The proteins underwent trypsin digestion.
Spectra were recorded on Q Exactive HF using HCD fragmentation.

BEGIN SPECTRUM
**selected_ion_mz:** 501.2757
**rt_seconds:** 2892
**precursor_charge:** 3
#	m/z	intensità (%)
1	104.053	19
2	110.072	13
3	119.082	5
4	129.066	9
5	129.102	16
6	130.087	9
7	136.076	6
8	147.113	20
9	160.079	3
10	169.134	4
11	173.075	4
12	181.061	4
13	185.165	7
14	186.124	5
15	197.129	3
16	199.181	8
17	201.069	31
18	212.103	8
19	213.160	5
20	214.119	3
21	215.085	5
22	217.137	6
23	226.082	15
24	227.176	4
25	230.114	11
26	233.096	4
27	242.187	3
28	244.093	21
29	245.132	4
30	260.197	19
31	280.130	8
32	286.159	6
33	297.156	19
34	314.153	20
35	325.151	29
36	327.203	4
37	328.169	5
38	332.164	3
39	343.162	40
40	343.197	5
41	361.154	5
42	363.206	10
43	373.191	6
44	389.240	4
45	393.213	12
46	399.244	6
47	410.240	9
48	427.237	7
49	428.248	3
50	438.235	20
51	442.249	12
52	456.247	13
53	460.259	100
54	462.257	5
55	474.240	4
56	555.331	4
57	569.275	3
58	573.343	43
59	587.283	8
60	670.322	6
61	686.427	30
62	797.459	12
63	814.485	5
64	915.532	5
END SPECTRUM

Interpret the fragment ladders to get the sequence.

The precursor sits at m/z 501.2757 with charge 3+, so the neutral mass is 1500.805 Da.

y ladder (C-terminus first), start = water + proton (19.018):
y1 147.113: +128.095 = K
y2 260.197: +113.084 = L/I
y3 363.206: +103.009 = C
y4 460.259: +97.053 = P
y5 573.343: +113.084 = L/I
y6 686.427: +113.084 = L/I
y7 814.485: +128.058 = Q
y8 915.532: +101.047 = T
Spacing between the final y ion and MH+: 586.28 = a gap that this step does not resolve

With a proton (1.007) as the starting point, the b ladder from the N-terminus reads:
b2 244.093: +243.086 = maybe D + Q, or E + N, or G + W; order not shown
b3 343.162: +99.069 = V
b4 456.247: +113.085 = L/I
b5 587.283: +131.036 = M

What the steps support is [243.086]VLMTQLLPCLK; they leave the rest open. L = Leu or Ile.

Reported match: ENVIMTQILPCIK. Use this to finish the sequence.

243.086 Da is EN, whose residues add up to 243.086.
Whole peptide: calculated 1500.804 Da, measured 1500.805.

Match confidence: firm, 99%
Matched peaks: 104.053 imm. M | 129.102 y1-H2O | 130.087 y1-NH3 | 147.113 y1 | 173.075 internal PC-CO | 185.165 internal VI-CO | 186.124 internal NV-CO | 199.181 internal IL-CO | 201.069 internal PC | 212.103 internal TQ-H2O | 213.160 internal VI | 214.119 internal NV | 215.085 internal MT-H2O | 217.137 internal IM-CO | 226.082 b2-H2O | 227.176 internal IL | 230.114 internal TQ | 233.096 internal MT | 242.187 y2-H2O | 244.093 b2 | 245.132 internal IM | 260.197 y2 | 314.153 internal LPC | 325.151 b3-H2O | 327.203 internal NVI | 343.162 b3 | 343.197 internal TQI | 361.154 internal MTQ | 363.206 y3 | 427.237 internal ILPC | 428.248 a4 | 438.235 b4-H2O | 442.249 y4-H2O | 456.247 b4 | 460.259 y4 | 474.240 internal IMTQ | 569.275 b5-H2O | 573.343 y5 | 587.283 b5 | 670.322 b6-H2O | 686.427 y6 | 797.459 y7-NH3 | 814.485 y7 | 915.532 y8